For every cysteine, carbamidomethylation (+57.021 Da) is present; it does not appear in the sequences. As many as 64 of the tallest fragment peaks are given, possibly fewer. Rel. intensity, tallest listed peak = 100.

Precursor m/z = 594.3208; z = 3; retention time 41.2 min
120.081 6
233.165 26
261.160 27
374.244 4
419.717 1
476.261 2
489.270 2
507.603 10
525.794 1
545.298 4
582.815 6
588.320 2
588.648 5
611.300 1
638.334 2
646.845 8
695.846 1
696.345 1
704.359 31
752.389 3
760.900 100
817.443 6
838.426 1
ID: FLLDQNVININHQGR
Confidence: almost certain
Modifications: none
Molecular formula: C78H125N25O23
Monoisotopic mass: 1779.9380 Da
Error: +1.4 ppm
Matched intensity: 100%
Observed mass: 1779.941 Da
Order not shown by the fragments: N9-I10, N11-R15
Peaks accounted for: immonium F 120.081, a(2) 233.165, b(2) 261.160, b(3) 374.244, y(7)^2+ 419.717, y(8)^2+ 476.261, b(4) 489.270, y(13)^3+ 507.603, y(9)^2+ 525.794, y(14)^3+ 545.298, y(10)^2+ 582.815, precursor-H2O^3+ 588.320, precursor-NH3^3+ 588.648, y(5) 611.300, y(11)-NH3^2+ 638.334, y(11)^2+ 646.845, y(12)-NH3^2+ 695.846, y(12)-NH3^2+ 13C 696.345, y(12)^2+ 704.359, y(13)-NH3^2+ 752.389, y(13)^2+ 760.900, y(14)^2+ 817.443, y(7) 838.426

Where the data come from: Experimental condition: run type: standard. The fragments were produced by HCD. Material: synthetic peptides.